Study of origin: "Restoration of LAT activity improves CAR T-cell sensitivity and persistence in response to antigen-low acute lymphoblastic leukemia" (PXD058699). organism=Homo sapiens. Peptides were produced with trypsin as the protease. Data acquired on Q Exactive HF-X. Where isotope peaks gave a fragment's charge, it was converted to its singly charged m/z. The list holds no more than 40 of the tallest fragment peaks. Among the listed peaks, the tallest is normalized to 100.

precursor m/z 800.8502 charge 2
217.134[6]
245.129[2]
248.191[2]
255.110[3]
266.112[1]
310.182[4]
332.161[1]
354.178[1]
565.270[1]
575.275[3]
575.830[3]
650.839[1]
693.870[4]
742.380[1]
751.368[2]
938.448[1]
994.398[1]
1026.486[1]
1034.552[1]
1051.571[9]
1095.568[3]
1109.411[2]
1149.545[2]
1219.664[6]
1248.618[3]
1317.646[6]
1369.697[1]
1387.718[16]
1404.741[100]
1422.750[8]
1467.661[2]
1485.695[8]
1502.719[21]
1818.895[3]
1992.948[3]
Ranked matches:
* NAS(ph)VPNLR(+6)GS(ph)EER(+6): high
Modifications: phosphorylation on S3, a heavy SILAC label on R8, phosphorylation on S10 and a heavy SILAC label on R13; Elemental formula: C45[13C]12H99N21O28P2; Theoretical neutral mass: 1599.6846 Da; Matched intensity: 14%; Bonds covered: 4 of 12; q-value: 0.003; Source protein: Mitochondrial fission regulator 1-like (MTFR1L, Q9H019); Position in protein: 101-113; Taxon: Homo sapiens; Order not fixed by the main ion series: N1-S3, P5-R8, G9-E11, E12-R13
Annotation:
1051.571  y(9)-H3PO4
1317.646  y(11)-H3PO4
310.182  y(2)
255.110  b(3)-H3PO4
1248.618  y(10)
575.275  y(9) 2+
1149.545  y(9)
354.178  b(4)-H3PO4
565.270  b(6)-H3PO4
938.448  b(8)